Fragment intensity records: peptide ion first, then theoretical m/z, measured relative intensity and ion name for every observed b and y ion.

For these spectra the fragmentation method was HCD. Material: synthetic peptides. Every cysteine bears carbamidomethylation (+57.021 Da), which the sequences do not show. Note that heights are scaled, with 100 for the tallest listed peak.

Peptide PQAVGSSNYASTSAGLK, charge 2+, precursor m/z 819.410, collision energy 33
147.113 / 100 y1
226.119 / 55 b2
260.197 / 22 y2
297.156 / 37 b3
396.224 / 10 b4
576.335 / 96 y6
734.404 / 15 y8
770.884 / 38 y16++
1242.596 / 29 y13
1412.702 / 14 y15

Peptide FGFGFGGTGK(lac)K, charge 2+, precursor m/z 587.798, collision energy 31
147.113 / 32 y1
205.097 / 67 b2
310.174 / 1 y6++
347.229 / 13 y2
352.166 / 10 b3
383.708 / 6 y7++
404.250 / 18 y3
409.187 / 12 b4
412.219 / 2 y8++
485.753 / 3 y9++
505.298 / 10 y4
514.264 / 3 y10++
514.745 / 1 b10++
562.320 / 24 y5
613.277 / 2 b6
619.341 / 96 y6
766.409 / 35 y7
771.346 / 1 b8
823.431 / 100 y8
970.499 / 22 y9
1027.521 / 30 y10

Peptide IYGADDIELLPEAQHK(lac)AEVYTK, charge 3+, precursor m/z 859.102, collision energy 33
147.113 / 7 y1
248.160 / 17 y2
277.155 / 25 b2
334.176 / 28 b3
405.213 / 3 b4
411.224 / 21 y3
510.292 / 8 y4
520.240 / 4 b5
623.825 / 5 y10++
635.267 / 6 b6
639.335 / 4 y5
688.346 / 2 y11++
710.372 / 11 y6
736.873 / 60 y12++
793.415 / 17 y13++
849.957 / 5 y14++
877.394 / 4 b8
910.488 / 11 y7
914.478 / 11 y15++
971.020 / 3 y16++
990.478 / 2 b9
1028.533 / 5 y17++
1047.547 / 16 y8
1121.566 / 2 y19++
1150.076 / 3 y20++
1175.605 / 8 y9
1246.643 / 10 y10
1375.685 / 4 y11
1472.738 / 100 y12
1585.822 / 16 y13
1698.906 / 5 y14
1827.949 / 2 y15

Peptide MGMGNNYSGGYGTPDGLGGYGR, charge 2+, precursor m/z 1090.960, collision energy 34
175.119 / 11 y1
189.069 / 11 b2
232.140 / 10 y2
320.110 / 3 b3
377.131 / 2 b4
395.204 / 5 y3
452.225 / 9 y4
491.174 / 5 b5
509.247 / 29 y5
605.217 / 3 b6
622.331 / 6 y6
679.352 / 100 y7
768.280 / 2 b7
794.379 / 5 y8
891.432 / 67 y9
992.480 / 9 y10
1049.501 / 35 y11
1212.564 / 14 y12
1269.586 / 14 y13
1326.607 / 39 y14
1413.639 / 47 y15
1576.703 / 13 y16
1690.746 / 5 y17
1861.810 / 2 y19

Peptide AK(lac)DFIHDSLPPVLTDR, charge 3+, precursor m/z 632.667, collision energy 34
175.119 / 40 y1
272.160 / 15 b2
290.146 / 2 y2
350.703 / 29 y6++
387.187 / 10 b3
391.194 / 8 y3
392.703 / 3 b6++
399.229 / 73 y7++
450.217 / 8 b7++
493.733 / 9 b8++
504.278 / 29 y4
534.256 / 8 b4
603.346 / 20 y5
625.330 / 4 y11++
647.327 / 3 b11++
647.340 / 3 b5
700.399 / 100 y6
784.399 / 8 b6
797.452 / 75 y7
812.920 / 3 y14++
899.426 / 13 b7
910.536 / 3 y8
912.978 / 2 y15++
986.458 / 33 b8
997.568 / 9 y9
1099.542 / 21 b9
1112.595 / 11 y10
1249.654 / 4 y11

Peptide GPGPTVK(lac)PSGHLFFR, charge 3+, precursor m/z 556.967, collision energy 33
155.081 / 22 b2
175.119 / 18 y1
212.103 / 9 b3
309.156 / 2 b4
322.187 / 4 y2
355.198 / 6 b7++
360.203 / 8 y5++
388.714 / 2 y6++
432.230 / 3 y7++
469.256 / 12 y3
480.756 / 28 y8++
580.814 / 27 y9++
582.340 / 17 y4
630.348 / 4 y10++
674.356 / 2 b13++
680.872 / 5 y11++
709.388 / 2 b7
719.399 / 5 y5
729.399 / 6 y12++
757.909 / 6 y13++
776.420 / 9 y6
863.452 / 10 y7
960.505 / 100 y8
1160.621 / 19 y9
1259.690 / 5 y10
1360.737 / 4 y11

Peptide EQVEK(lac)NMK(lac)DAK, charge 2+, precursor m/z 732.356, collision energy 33
147.113 / 21 y1
218.150 / 33 y2
258.108 / 68 b2
333.177 / 40 y3
357.177 / 12 b3
486.219 / 2 b4
489.750 / 7 y7++
533.293 / 44 y4
603.805 / 4 y9++
664.333 / 41 y5
686.336 / 2 b5
778.376 / 91 y6
978.492 / 83 y7
1107.535 / 100 y8
1206.604 / 76 y9

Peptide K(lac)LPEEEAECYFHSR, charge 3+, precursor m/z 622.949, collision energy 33
175.119 / 100 y1
200.109 / 8 y3++
262.151 / 29 y2
314.207 / 22 b2
399.210 / 43 y3
546.278 / 45 y4
709.342 / 37 y5